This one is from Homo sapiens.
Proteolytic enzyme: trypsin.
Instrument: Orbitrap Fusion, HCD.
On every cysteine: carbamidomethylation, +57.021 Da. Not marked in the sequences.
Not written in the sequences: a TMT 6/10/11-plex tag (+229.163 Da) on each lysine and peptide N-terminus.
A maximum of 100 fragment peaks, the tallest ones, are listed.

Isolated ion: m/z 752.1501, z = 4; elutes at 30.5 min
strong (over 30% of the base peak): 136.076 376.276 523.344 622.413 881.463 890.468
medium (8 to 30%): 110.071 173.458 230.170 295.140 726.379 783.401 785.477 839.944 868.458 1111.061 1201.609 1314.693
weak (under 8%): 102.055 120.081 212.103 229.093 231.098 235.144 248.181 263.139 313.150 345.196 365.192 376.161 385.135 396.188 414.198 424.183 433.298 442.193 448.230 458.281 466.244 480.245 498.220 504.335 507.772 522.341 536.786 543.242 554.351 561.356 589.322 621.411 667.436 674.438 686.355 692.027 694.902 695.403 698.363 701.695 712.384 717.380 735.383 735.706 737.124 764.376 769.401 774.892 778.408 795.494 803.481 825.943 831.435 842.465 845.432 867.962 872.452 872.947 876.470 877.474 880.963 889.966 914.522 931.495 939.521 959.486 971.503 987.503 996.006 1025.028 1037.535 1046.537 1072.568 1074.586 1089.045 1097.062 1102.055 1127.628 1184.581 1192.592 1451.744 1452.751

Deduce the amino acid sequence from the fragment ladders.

The precursor at m/z 752.1501 with charge 4+ has a neutral mass of 3004.571 Da.

Take water plus a proton (19.018) as the start and read the y series from the C-terminus:
y1 376.276: +357.258 = K(+229.16)
y2 523.344: +147.068 = F
y3 622.413: +99.069 = V
y4 785.477: +163.064 = Y
y5 914.522: +129.045 = E
Beyond the last y ion, up to the whole peptide (MH+): 2091.06 = an unresolved gap

b ions read from the N-terminal end; the starting point is a proton (1.007):
b1 345.196: +344.189 = D with the terminal +229.16
b2 458.281: +113.085 = L/I
b3 589.322: +131.041 = M
b4 717.380: +128.058 = Q
b5 845.432: +128.052 = Q
b6 959.486: +114.054 = N
b7 1072.568: +113.082 = L/I
b8 1201.609: +129.041 = E
b9 1314.693: +113.084 = L/I
b10 1451.744: +137.051 = H

b 1451.744 plus y 914.522 differs from the neutral mass plus two protons by 640.32 = an unresolved gap

From these steps alone: DLMQQNLELH[640.32]EYVFK. Mass does not tell L from I, so L stands for either.

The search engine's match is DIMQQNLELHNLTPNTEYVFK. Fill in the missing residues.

NLTPNT weighs 640.318, for the gap of 640.32.
The whole peptide comes to 3004.573 Da, against 3004.571 measured.

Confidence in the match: 0.99
Assignments:
mz,ion
102.06,imm(E)
110.07,imm(H)
120.08,imm(F)
136.08,imm(Y)
212.10,int(PN)
230.17,tag ion
231.10,int(TE)
235.14,int(YV-CO)
263.14,int(YV)
295.14,int(TPN-H2O)
313.15,int(TPN)
345.20,b1+
365.19,int(LHN)
376.28,y1+
414.20,int(TPNT)
442.19,int(PNTE)
458.28,b2+
466.24,int(HNLT)
523.34,y2+
589.32,b3+
622.41,y3+
712.38,y10-NH3++
717.38,b4+
726.38,b10++
774.89,b11-NH3++
783.40,b11++
785.48,y4+
831.44,b12-NH3++
839.94,b12++
845.43,b5+
881.46,b13-H2O++
890.47,b13++
914.52,y5+
959.49,b6+
987.50,b15-NH3++
996.01,b15++
1037.54,b16-H2O++
1046.54,b16++
1072.57,b7+
1102.06,b17-H2O++
1111.06,b17++
1184.58,b8-NH3+
1192.59,b18++
1201.61,b8+
1314.69,b9+
1451.74,b10+
1452.75,b10+ iso1